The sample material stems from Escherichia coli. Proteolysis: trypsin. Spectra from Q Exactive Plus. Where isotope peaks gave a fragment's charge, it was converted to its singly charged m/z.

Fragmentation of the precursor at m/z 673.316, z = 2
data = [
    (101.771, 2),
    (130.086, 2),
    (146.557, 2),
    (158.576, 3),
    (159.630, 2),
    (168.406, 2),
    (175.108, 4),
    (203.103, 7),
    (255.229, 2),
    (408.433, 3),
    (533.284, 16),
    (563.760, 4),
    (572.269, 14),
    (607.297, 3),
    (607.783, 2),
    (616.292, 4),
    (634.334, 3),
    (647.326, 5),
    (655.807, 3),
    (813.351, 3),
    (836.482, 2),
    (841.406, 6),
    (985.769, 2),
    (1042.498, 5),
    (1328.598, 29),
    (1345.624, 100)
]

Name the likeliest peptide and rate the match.
TTTSNGHNPFRN [confident, 99%]

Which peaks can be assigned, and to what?
a2 = 175.108, b2 = 203.103, y4 = 533.284, y10-NH3++ = 563.760, y10++ = 572.269, b11++ = 607.297, y5 = 647.326, b8 = 813.351, y7 = 841.406, y9 = 1042.498, precursor = 1345.624

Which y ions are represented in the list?
y4, y5, y7, y9 and y10.